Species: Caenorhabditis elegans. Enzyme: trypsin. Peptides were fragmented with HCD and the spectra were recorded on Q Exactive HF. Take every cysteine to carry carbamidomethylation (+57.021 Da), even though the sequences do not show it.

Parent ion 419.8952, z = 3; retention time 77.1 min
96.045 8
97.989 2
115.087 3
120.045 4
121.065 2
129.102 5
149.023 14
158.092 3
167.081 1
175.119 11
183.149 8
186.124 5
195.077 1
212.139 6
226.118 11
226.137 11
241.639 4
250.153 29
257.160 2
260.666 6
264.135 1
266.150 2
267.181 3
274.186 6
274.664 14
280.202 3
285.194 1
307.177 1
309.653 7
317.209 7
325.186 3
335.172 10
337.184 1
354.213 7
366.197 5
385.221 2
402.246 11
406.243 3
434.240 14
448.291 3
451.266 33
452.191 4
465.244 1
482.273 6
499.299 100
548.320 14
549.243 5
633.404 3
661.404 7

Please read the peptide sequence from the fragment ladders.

The neutral mass of the precursor (m/z 419.8952, 3+) is 1256.664 Da.

y ladder, starting at 19.018 for water plus a proton, read from the C-terminus:
y1 175.119: +156.101 = R
y2 274.186: +99.067 = V
y3 402.246: +128.060 = Q
y4 499.299: +97.053 = P
Delta (MH+ - last y): 758.37 = a gap that this step does not resolve

The b-ion series, read from the N-terminus, with a start of 1.007 (one proton):
b2 186.124: +185.117 = maybe G + K; order not shown
b3 285.194: +99.070 = V
b4 452.191: +166.997 = S(+79.97)
b5 549.243: +97.052 = P

From b 549.243, y 499.299 and the neutral mass: 210.14 = maybe L/I + P; order not shown

Reading, N- to C-terminus: [gap 185.117]VS(ph)P[gap 210.14]PQVR (unresolved stretches are given as masses).

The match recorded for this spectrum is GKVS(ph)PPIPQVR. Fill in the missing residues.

GK weighs 185.116, for the gap of 185.117.
PI weighs 210.137, for the gap of 210.14.
Its calculated mass is 1256.664 Da, and the precursor gives 1256.664.

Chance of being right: 99%
Fragment ions:
m/z 158.092: y1-NH3+
m/z 175.119: y1+
m/z 186.124: b2+
m/z 226.118: internal PQ
m/z 226.137: b5-H3PO4++
m/z 241.639: y4-NH3++
m/z 250.153: y4++
m/z 257.160: y2-NH3+
m/z 267.181: b3-H2O+
m/z 274.186: y2+
m/z 274.664: b6-H3PO4++
m/z 285.194: b3+
m/z 325.186: internal PQV
m/z 354.213: b4-H3PO4+
m/z 385.221: y3-NH3+
m/z 402.246: y3+
m/z 451.266: b5-H3PO4+
m/z 452.191: b4+
m/z 482.273: y4-NH3+
m/z 499.299: y4+
m/z 548.320: b6-H3PO4+
m/z 549.243: b5+
m/z 661.404: b7-H3PO4+